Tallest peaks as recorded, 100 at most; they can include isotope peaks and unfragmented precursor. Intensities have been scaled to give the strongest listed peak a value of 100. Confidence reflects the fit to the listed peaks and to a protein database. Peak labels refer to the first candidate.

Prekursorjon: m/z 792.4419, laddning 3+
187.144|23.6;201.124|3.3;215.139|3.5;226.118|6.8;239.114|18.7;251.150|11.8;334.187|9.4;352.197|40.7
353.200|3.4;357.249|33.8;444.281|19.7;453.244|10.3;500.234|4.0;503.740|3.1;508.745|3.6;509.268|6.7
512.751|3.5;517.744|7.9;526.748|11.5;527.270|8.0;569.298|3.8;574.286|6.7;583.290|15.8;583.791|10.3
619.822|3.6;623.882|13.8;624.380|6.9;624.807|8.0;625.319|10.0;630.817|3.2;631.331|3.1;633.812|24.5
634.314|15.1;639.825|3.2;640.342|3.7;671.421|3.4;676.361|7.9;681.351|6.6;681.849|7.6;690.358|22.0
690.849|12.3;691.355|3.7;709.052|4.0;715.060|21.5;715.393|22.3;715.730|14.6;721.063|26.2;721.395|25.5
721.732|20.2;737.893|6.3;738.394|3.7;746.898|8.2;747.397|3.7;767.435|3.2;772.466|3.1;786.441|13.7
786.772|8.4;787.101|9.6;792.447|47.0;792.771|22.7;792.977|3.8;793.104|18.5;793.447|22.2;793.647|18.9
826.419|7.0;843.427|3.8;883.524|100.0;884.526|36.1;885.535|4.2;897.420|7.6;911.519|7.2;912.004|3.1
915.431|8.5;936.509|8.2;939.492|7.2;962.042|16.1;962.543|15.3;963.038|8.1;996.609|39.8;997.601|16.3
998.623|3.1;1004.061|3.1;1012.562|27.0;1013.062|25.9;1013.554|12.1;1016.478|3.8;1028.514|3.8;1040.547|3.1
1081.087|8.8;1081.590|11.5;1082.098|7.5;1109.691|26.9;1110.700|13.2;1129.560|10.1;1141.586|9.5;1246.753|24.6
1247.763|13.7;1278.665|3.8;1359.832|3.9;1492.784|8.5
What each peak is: 357.249 -> y(3) | 444.281 -> y(4) | 883.524 -> y(8) | 996.609 -> y(9) | 1109.691 -> y(10) | 1246.753 -> y(11) | 623.882 -> y(11)^2+ | 1359.832 -> y(12) | 911.519 -> y(16)^2+ | 962.042 -> y(17)^2+ | 1012.562 -> y(18)^2+ | 1081.087 -> y(19)^2+ | 721.063 -> y(19)^3+ | 215.139 -> b(2) | 352.197 -> b(3) | 453.244 -> b(4) | 1016.478 -> b(9) | 508.745 -> b(9)^2+ | 1129.560 -> b(10) | 633.812 -> b(11)^2+ | 690.358 -> b(12)^2+ | 1492.784 -> b(13) | 746.898 -> b(13)^2+ | 671.421 -> y(12)-H2O^2+ | 334.187 -> b(3)-H2O | 500.234 -> b(9)-NH3^2+ | 624.807 -> b(11)-H2O^2+ | 681.351 -> b(12)-H2O^2+ | 681.849 -> b(12)-NH3^2+ | 737.893 -> b(13)-H2O^2+ | 187.144 -> a(2) | 786.441 -> precursor-H2O^3+ | 201.124 -> internal LS | 226.118 -> internal PQ | 239.114 -> internal HT | 251.150 -> internal LH | 353.200 -> b(3) isotope | 624.380 -> y(11)^2+ isotope | 634.314 -> b(11)^2+ isotope | 721.395 -> y(19)^3+ isotope | 721.732 -> y(19)^3+ 2nd isotope | 738.394 -> b(13)-H2O^2+ isotope | 747.397 -> b(13)^2+ isotope | 786.772 -> precursor-H2O^3+ isotope | 787.101 -> precursor-H2O^3+ 2nd isotope | 884.526 -> y(8) isotope | 885.535 -> y(8) 2nd isotope | 962.543 -> y(17)^2+ isotope | 963.038 -> y(17)^2+ 2nd isotope | 1013.062 -> y(18)^2+ isotope | 1081.590 -> y(19)^2+ isotope | 1082.098 -> y(19)^2+ 2nd isotope | 1110.700 -> y(10) isotope | 1247.763 -> y(11) isotope
Rank 1: TLHTTASNW[Trp->Kynurenin]LHLIPQTLSPLK (confidence 0.90)
Modified residues: oxidation to kynurenine on W9 | Elemental formula: C108H175N29O31 | Precursor mass error: +1.3 ppm | Explained intensity: 66% | From protein: Cytoplasmic dynein 1 heavy chain 1 (Dync1h1, Q9JHU4) | Protein positions: 4377-4397 | Protein's organism: Mus musculus | Residues the ladder does not order: T1-L2, A6-W9, P14-L17, P19-K21

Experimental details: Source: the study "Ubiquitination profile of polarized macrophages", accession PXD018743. Sample origin: Mus musculus. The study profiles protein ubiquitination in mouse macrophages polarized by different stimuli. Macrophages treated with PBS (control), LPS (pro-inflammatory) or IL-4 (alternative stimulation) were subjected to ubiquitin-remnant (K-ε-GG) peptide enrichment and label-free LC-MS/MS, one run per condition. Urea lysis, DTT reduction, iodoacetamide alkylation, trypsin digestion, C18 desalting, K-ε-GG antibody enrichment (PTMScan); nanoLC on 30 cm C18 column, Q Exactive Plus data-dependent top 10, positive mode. The protein sample was treated with trypsin for digestion. The peptide ions were fragmented by HCD.